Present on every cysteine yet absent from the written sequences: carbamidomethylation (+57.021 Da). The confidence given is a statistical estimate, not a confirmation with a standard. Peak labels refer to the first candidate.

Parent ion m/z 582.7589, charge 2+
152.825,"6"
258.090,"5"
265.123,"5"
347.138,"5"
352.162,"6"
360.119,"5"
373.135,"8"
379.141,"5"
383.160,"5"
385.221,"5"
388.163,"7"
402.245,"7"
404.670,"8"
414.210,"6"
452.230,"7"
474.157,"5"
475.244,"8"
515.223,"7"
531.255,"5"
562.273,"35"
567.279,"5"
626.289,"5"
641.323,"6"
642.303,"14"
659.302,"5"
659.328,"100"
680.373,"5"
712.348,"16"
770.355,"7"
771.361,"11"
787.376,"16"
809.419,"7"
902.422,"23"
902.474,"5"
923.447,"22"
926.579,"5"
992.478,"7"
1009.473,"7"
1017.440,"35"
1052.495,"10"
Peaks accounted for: 402.245 -> y3 +NLR | 562.273 -> y4 +C | 659.328 -> y5 +P | 787.376 -> y6 +Q | 902.422 -> y7 +D | 1017.440 -> y8 +D | 385.221 -> y3-NH3 | 642.303 -> y5-NH3 | 770.355 -> y6-NH3 | 360.119 -> b3-H2O | 258.090 -> internal-PC | 388.163 -> internal-CNL
Call: FDDQPCNLR
Confidence: secure
Alternatives: none
Modifications: only the fixed ones; Chemical formula: C48H73N15O17S; Calculated monoisotopic mass: 1163.5030 Da; Precursor mass error: +0.2 ppm; Share of listed intensity explained: 57%; Backbone bonds with an ion: 6 of 8; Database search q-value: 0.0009; Source protein: C-type lectin domain-containing protein (LOC116053087, A0A8C9WW72); Residues whose order the peaks leave open: N7-R9

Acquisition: The digest was prepared with trypsin. What were the spectra measured on? timsTOF Pro.